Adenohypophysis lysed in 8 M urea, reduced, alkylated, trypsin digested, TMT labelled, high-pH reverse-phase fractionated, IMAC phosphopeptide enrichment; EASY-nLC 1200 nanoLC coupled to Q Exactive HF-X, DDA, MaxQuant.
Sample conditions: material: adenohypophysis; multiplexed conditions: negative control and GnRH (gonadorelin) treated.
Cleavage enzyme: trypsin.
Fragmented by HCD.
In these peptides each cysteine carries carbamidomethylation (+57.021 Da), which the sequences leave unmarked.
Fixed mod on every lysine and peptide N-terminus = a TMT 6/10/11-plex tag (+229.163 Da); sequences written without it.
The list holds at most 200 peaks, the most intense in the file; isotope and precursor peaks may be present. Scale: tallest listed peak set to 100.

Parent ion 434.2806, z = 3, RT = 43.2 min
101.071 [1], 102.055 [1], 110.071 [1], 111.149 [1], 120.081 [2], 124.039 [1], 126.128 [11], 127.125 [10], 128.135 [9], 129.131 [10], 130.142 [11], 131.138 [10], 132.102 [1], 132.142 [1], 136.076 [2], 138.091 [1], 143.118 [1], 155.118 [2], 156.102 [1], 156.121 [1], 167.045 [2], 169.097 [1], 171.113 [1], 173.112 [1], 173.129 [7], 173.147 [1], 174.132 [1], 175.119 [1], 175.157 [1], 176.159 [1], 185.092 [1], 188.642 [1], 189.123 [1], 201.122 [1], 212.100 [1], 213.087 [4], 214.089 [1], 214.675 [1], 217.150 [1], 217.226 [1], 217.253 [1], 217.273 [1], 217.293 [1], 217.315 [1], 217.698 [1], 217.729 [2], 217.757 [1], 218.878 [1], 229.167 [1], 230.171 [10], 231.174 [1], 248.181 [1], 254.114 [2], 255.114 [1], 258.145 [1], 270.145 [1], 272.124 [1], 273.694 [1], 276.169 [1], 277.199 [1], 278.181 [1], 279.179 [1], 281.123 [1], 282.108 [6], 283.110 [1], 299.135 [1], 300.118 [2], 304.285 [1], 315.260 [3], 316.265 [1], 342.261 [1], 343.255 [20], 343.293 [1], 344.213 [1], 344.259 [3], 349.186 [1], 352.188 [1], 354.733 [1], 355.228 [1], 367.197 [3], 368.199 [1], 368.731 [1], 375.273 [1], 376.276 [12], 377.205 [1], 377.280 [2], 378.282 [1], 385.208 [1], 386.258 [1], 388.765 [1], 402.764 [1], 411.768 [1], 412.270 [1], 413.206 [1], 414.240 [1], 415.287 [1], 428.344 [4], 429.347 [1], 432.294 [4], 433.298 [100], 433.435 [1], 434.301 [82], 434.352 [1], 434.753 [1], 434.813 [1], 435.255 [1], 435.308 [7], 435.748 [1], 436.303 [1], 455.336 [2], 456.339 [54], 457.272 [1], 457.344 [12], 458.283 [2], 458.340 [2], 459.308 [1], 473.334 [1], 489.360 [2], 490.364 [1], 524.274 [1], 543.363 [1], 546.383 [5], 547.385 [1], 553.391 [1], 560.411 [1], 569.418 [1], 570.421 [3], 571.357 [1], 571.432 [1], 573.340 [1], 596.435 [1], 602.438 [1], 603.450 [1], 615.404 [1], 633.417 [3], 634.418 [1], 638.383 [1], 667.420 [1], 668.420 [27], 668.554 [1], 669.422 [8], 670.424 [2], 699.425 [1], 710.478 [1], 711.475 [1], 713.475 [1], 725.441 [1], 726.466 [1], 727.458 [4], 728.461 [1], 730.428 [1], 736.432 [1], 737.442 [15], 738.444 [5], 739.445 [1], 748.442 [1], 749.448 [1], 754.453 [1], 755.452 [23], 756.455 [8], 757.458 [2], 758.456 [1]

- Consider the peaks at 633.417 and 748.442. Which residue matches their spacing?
  The gap is 115.025, which matches aspartate (D), residue mass 115.027.

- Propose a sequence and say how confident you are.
  LIPDSIGK, probability 99%

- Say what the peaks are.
  376.276 -> y1 | 188.642 -> y1²⁺ | 217.150 -> y2²⁺ | 546.383 -> y3 | 273.694 -> y3²⁺ | 633.417 -> y4 | 748.442 -> y5 | 343.255 -> b1 | 456.339 -> b2 | 553.391 -> b3 | 668.420 -> b4 | 755.452 -> b5 | 415.287 -> y2-H2O | 615.404 -> y4-H2O | 730.428 -> y5-H2O | 737.442 -> b5-H2O | 315.260 -> a1 | 428.344 -> a2 | 727.458 -> a5 | 143.118 -> internal-IG-CO | 171.113 -> internal-IG | 173.129 -> internal-SI-CO | 185.092 -> internal-PD-CO | 201.122 -> internal-SI | 213.087 -> internal-PD | 258.145 -> internal-SIG | 282.108 -> internal-PDS-H2O | 300.118 -> internal-PDS | 413.206 -> internal-IPDS | 230.171 -> whole tag | 126.128 -> tag reporter | 127.125 -> tag reporter | 128.135 -> tag reporter | 129.131 -> tag reporter | 130.142 -> tag reporter | 131.138 -> tag reporter | 132.142 -> tag reporter isotope | 174.132 -> internal-SI-CO isotope | 214.089 -> internal-PD isotope | 231.174 -> whole tag isotope | 283.110 -> internal-PDS-H2O isotope | 316.265 -> a1 isotope | 344.259 -> b1 isotope | 377.280 -> y1 isotope | 378.282 -> y1 2nd isotope | 429.347 -> a2 isotope | 457.344 -> b2 isotope | 547.385 -> y3 isotope | 634.418 -> y4 isotope | 669.422 -> b4 isotope | 670.424 -> b4 2nd isotope | 728.461 -> a5 isotope | 738.444 -> b5-H2O isotope | 739.445 -> b5-H2O 2nd isotope | 749.448 -> y5 isotope | 756.455 -> b5 isotope | 757.458 -> b5 2nd isotope | 758.456 -> b5 3rd isotope